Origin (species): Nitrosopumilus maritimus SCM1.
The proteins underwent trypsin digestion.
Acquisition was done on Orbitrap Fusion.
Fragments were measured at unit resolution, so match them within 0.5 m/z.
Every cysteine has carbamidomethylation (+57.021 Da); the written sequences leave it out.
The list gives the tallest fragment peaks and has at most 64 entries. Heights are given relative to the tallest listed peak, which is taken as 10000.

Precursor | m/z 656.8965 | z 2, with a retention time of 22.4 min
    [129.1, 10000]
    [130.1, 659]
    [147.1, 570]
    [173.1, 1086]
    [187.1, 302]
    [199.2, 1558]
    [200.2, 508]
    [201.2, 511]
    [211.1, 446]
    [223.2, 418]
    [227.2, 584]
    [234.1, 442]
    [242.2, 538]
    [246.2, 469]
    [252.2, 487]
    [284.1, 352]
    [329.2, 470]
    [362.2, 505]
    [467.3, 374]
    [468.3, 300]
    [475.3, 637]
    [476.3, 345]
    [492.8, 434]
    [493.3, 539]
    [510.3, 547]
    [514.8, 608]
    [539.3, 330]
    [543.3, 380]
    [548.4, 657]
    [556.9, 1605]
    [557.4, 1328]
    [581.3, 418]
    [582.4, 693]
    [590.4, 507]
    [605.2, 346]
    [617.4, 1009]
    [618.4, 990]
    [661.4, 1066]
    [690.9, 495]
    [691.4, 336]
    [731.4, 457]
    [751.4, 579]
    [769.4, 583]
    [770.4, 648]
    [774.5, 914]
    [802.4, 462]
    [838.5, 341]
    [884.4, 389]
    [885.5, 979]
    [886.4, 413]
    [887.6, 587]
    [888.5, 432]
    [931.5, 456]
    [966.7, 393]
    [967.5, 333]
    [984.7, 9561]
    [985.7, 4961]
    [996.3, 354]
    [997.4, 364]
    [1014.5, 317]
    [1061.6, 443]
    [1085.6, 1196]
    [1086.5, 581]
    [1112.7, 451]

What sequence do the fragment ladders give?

The precursor at m/z 656.8965, charge 2+, has a neutral mass of 1311.778 Da.

Reading from the C-terminal end, the y series starts at water plus a proton (19.018):
y1 147.1: +128.1 = K/Q
y2 234.1: +87.0 = S
y3 362.2: +128.1 = K/Q
y4 475.3: +113.1 = L/I
y5 590.4: +115.1 = D
y6 661.4: +71.0 = A
y7 774.5: +113.1 = L/I
y8 887.6: +113.1 = L/I
y9 984.7: +97.1 = P
y10 1112.7: +128.0 = K/Q
Delta (MH+ - last y): 200.1 = a gap that may be A + E, or L/I + S, or T + V (this step gives no order)

The b series is read from the N-terminus and starts from a proton (1.007):
b2 201.2: +200.2 = a gap that may be A + E, or L/I + S, or T + V (this step gives no order)
b3 329.2: +128.0 = K/Q
b5 539.3: +210.1 = a gap that may be L/I + P (this step gives no order)
b? 838.5: +299.2 = a gap that may be L/I + W (this step gives no order)

So far the sequence reads {200.2}(K/Q)PLLADL(K/Q)S(K/Q), with masses in place of the unread parts. L = Leu or Ile.

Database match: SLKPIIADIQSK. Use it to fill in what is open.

200.2 Da is SL, whose residues add up to 200.116.
Its calculated mass is 1311.776 Da, and the precursor gives 1311.778.

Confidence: 99%
What each peak is: 129.1 y1-H2O, 147.1 y1, 173.1 a2, 201.2 b2, 234.1 y2, 329.2 b3, 362.2 y3, 475.3 y4, 492.8 y9 2+, 539.3 b5, 556.9 y10 2+, 590.4 y5, 661.4 y6, 774.5 y7, 838.5 b8, 887.6 y8, 966.7 y9-H2O, 984.7 y9, 985.7 y9 iso1, 1061.6 b10-H2O, 1112.7 y10